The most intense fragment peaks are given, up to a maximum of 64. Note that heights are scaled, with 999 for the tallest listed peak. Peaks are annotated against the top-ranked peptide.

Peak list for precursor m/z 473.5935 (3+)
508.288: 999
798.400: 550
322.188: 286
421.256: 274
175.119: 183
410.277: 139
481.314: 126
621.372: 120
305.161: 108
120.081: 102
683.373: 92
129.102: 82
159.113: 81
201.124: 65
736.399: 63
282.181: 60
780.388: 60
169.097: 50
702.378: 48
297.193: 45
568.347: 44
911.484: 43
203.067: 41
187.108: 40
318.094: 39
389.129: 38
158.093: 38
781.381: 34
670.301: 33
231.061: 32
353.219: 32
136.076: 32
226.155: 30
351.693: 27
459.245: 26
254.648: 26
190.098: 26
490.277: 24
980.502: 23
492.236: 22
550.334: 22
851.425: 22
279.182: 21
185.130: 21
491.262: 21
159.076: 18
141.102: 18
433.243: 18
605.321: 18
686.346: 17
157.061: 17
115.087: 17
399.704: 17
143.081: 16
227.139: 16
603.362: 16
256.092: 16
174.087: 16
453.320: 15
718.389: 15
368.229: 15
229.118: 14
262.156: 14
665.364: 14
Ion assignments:
175.12 y1 +R
322.19 y2 +F
421.26 y3 +V
508.29 y4 +S
254.65 y4++
621.37 y5 +L
736.40 y6 +D
851.43 y7 +D
226.16 b2 +KP
297.19 b3 +A
410.28 b4 +I
481.31 b5 +A
568.35 b6 +S
683.37 b7 +D
798.40 b8 +D
399.70 b8++
911.48 b9 +L
158.09 y1-NH3
305.16 y2-NH3
490.28 y4-H2O
491.26 y4-NH3
603.36 y5-H2O
718.39 y6-H2O
279.18 b3-H2O
550.33 b6-H2O
665.36 b7-H2O
780.39 b8-H2O
781.38 b8-NH3
980.50 b10-H2O
453.32 a5
141.10 int(PA-CO)
159.08 int(AS)
159.11 int(SV-CO)
169.10 int(PA)
185.13 int(AI)
187.11 int(SV)
201.12 int(LS)
203.07 int(SD)
229.12 int(DL)
231.06 int(DD)
282.18 int(PAI)
318.09 int(SDD)
353.22 int(PAIA)
389.13 int(ASDD)
120.08 immonium F
Sequences that fit:
* KPAIASDDLSVFR	very strong, 99%
Calculated monoisotopic mass: 1417.7565 Da | Error: +1.5 ppm | Explained intensity: 90% | Bonds covered: 11 of 12 | Source protein: D-amino acid dehydrogenase (dadA, Q7N3Z6) | Location: 402-414 | Precursor neutral mass: 1417.759 Da | Order not fixed by the main ion series: K1-P2

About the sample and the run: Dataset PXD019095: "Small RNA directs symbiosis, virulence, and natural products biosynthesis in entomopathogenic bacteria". The sample was obtained from Photorhabdus laumondii. Proteins were proteolysed with trypsin. MS/MS acquired on Q Exactive.